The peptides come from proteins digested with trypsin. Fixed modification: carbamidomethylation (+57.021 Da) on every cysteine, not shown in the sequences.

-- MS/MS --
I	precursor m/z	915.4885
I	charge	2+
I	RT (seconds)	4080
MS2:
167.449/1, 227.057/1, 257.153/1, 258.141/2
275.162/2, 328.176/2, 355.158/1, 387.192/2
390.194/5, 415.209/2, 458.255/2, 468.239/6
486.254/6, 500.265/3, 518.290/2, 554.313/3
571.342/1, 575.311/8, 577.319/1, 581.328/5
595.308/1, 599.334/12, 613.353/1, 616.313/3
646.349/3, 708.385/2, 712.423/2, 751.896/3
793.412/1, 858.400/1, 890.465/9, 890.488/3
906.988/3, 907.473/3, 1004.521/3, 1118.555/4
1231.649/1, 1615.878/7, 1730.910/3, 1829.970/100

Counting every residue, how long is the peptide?
The peptide is 17 residues long.

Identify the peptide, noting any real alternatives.
1) VDLSAILNNPFAGKDQK	99%

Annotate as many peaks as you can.
y3 at 390.194, y4 at 518.290, y5 at 575.311, y6 at 646.349, y7 at 793.412, y8 at 890.465, y9 at 1004.521, y10 at 1118.555, y11 at 1231.649, y11 2+ at 616.313, y13 2+ at 708.385, y14 2+ at 751.896, y15 at 1615.878, y16 at 1730.910, b5 at 486.254, b6 at 599.334, b7 at 712.423, y2-NH3 at 258.141, b5-H2O at 468.239, b6-H2O at 581.328, a6 at 571.342, precursor-NH3 2+ at 906.988, precursor at 1829.970

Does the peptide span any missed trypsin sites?
1 in total, after K14.